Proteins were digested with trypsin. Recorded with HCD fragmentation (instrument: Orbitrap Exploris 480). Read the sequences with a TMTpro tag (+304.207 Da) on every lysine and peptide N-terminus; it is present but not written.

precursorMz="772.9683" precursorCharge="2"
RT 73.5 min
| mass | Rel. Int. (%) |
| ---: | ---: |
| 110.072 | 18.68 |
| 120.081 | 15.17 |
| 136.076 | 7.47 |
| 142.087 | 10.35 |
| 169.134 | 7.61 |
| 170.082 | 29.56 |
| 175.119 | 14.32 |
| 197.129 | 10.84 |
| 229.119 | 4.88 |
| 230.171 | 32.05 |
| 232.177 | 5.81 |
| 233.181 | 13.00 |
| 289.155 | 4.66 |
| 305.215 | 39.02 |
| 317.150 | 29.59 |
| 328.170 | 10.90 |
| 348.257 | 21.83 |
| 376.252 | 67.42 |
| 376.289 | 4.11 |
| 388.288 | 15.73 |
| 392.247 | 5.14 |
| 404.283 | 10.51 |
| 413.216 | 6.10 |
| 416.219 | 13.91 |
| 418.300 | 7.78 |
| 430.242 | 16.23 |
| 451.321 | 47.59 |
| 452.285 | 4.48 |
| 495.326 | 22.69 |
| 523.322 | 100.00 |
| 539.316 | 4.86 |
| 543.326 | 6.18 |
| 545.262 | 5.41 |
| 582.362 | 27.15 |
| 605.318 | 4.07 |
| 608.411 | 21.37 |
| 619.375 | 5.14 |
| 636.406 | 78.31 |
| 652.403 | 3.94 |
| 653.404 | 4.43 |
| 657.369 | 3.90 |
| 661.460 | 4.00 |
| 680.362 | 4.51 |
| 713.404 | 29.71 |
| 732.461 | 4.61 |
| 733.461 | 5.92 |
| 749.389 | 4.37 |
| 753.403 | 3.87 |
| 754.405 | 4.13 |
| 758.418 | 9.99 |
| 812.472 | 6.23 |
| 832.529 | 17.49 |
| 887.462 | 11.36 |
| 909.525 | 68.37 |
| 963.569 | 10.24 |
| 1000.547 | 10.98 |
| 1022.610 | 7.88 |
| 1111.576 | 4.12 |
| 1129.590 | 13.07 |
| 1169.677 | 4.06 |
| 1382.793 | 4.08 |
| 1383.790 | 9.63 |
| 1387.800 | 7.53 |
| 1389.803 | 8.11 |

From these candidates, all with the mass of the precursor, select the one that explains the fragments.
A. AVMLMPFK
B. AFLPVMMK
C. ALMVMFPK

B
How many b and y ions match? 3 for A, 13 for B and 3 for C.

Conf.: very strong
Assignments: 120.081 immonium F, 169.134 int PV-CO, 197.129 int PV, 305.215 tag ion, 328.170 int PVM, 348.257 a1, 376.252 b1, 451.321 y1, 495.326 a2, 523.322 b2, 582.362 y2, 608.411 a3, 636.406 b3, 713.404 y3, 733.461 b4, 812.472 y4, 832.529 b5, 909.525 y5, 963.569 b6, 1022.610 y6, 1169.677 y7